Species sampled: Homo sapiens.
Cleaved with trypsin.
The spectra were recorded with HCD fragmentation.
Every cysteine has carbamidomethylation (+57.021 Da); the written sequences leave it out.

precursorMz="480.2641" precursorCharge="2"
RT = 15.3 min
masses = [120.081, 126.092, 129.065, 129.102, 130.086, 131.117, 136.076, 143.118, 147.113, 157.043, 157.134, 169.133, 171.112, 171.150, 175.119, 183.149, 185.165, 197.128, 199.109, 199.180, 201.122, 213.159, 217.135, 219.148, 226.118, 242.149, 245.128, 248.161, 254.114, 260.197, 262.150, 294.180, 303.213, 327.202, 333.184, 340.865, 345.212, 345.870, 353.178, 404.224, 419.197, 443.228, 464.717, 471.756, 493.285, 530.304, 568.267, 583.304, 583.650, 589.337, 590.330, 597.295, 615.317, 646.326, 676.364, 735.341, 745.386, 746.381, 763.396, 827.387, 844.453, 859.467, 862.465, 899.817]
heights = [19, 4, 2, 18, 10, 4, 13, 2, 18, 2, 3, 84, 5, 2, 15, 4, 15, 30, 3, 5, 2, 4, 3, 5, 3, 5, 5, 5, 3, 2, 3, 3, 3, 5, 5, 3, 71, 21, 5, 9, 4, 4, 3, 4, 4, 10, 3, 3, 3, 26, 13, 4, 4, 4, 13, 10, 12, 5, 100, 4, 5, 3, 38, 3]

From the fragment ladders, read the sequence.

The precursor ion (m/z 480.2641, charge 2+) has a neutral mass of 958.514 Da.

y-ion ladder, read starting at the C-terminus, from H2O plus a proton (19.018):
y1 147.113: +128.095 = K
y2 248.161: +101.048 = T
y3 345.212: +97.051 = P
y5 589.337: +244.125 = a gap (could be F + P, or L/I + M, in either order)
y6 676.364: +87.027 = S
y7 763.396: +87.032 = S
y8 862.465: +99.069 = V
MH+ exceeds the last y ion by 97.06, corresponding to P

b series, read from the N-terminus, beginning at a proton (1.007):
b2 197.128: +196.121 = a gap (could be P + V, in either order)
b 615.317: +418.189 = residues not identified by this step
What is left from the last b ion to MH+ less water: 326.19 = residues not identified by this step

That gives PVSS{244.125}PTK; these steps do not settle the rest.

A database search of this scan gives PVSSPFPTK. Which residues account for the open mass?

244.125 Da is PF, whose residues add up to 244.121.
Peptide mass: 958.512 Da (calculated).

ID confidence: very high
Fragment assignments: immonium F 120.081, y1-H2O+ 129.102, y1-NH3+ 130.086, y1+ 147.113, a2+ 169.133, internal-PT-CO 171.112, b2+ 197.128, internal-PT 199.109, internal-PF-CO 217.135, internal-PF 245.128, y2+ 248.161, y3-H2O+ 327.202, y3+ 345.212, b4-H2O+ 353.178, internal-PFPT 443.228, y5+ 589.337, b6+ 615.317, y6+ 676.364, y7-H2O+ 745.386, y7+ 763.396, y8-H2O+ 844.453, y8+ 862.465